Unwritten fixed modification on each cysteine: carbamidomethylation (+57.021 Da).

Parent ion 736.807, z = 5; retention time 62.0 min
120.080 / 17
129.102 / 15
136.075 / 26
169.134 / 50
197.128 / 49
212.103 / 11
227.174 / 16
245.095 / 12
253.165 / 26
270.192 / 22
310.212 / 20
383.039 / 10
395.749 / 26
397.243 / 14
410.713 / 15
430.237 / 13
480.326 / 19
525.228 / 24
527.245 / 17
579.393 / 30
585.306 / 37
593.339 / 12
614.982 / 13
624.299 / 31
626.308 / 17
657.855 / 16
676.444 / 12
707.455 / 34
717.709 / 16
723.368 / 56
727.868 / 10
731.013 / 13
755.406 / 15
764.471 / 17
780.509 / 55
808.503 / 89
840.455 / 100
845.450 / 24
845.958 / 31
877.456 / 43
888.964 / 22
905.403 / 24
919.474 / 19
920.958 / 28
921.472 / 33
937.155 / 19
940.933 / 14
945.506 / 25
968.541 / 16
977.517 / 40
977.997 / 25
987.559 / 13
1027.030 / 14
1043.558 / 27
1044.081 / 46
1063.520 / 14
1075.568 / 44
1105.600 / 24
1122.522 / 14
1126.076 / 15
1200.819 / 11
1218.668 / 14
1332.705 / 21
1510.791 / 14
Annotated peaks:
ion	m/z
Y immonium	136.075
internal VP-CO	169.134
internal VP	197.128
internal PGG	212.103
internal PM(ox)	245.095
b2-NH3	253.165
b2	270.192
internal PLV	310.212
b7-H2O^2	395.749
internal PVIS	397.243
y4	430.237
b4	480.326
internal PPGGSE	525.228
internal PGGSEV	527.245
b5	579.393
y15^3	585.306
b12-H2O^2	593.339
b13-H2O^2	657.855
b6	707.455
y13^2	755.406
a7	780.509
b7	808.503
y8	840.455
y15-CH4SO^2	845.450
y15-CH4SO^2 iso1	845.958
y15^2	877.456
y16-CH4SO^2	888.964
y16^2	920.958
y17-CH4SO^2	945.506
y9	968.541
y17^2	977.517
y18^2	1027.030
y19^2	1075.568
y10	1105.600
y11	1218.668
b13	1332.705
Call: LRPLVQTPPGGSEVVPVISPM(ox)YQLHKPLAEGTPR (0.90)
Formula: C166H271N45O47S
Intensity explained: 66%
Backbone bonds with an ion: 17 of 33
Protein match: DNA-binding protein Ikaros (IKZF1, Q13422)
Order not shown by the fragments: L1-R2, P3-L4, P8-E13, P20-M21, Y22-Q23, P27-E30, G31-R34

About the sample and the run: The biological material was derived from Homo sapiens. Recorded for this sample: clinical group: histologically normal; time: adult; material: B cells; extract: basic reversed-phase peptide fractionation; method: basic reversed-phase fractionation, LTQ Orbitrap Elite; fraction: 05. Fragment ions were generated by HCD.